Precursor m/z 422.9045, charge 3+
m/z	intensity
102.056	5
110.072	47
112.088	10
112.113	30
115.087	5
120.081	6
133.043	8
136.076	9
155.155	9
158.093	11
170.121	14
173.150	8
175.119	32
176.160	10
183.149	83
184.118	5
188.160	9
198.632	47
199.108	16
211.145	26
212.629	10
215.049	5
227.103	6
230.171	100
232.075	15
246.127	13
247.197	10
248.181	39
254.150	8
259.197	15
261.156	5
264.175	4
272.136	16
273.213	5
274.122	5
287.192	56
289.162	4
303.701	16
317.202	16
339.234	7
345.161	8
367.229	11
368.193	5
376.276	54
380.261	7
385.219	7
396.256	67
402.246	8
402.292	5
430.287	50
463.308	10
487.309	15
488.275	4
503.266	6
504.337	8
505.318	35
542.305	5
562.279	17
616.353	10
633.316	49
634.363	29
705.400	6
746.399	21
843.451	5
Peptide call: [TMT6plex]-GHPLAC[Carbamidomethyl]LNR
Estimated confidence: very strong, 99%
PTMs: a TMT 6/10/11-plex tag on the N-terminus and carbamidomethylation on C6; Intensity explained: 42%; Cleavages seen: 8 of 8; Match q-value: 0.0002; Protein: Proline-rich protein 33 (Prr33, Q8C494); Order taken from the database: none
Fragment matches: 110.072 imm. H | 112.088 imm. R-NH3 | 133.043 imm. C(cam) | 158.093 y(1)-NH3 | 175.119 y(1) | 212.629 b(2)++ | 230.171 whole tag | 259.197 a(1) | 261.156 b(3)++ | 272.136 y(2)-NH3 | 287.192 b(1) | 289.162 y(2) | 345.161 internal-LAC[Carbamidomethyl] | 385.219 y(3)-NH3 | 396.256 a(2) | 402.246 y(3) | 562.279 y(4) | 633.316 y(5) | 746.399 y(6) | 843.451 y(7)

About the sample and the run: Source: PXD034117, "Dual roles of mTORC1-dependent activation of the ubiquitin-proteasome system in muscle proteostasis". Source species: Mus musculus. Cleavage enzyme: trypsin. Acquisition instrument: Q Exactive HF.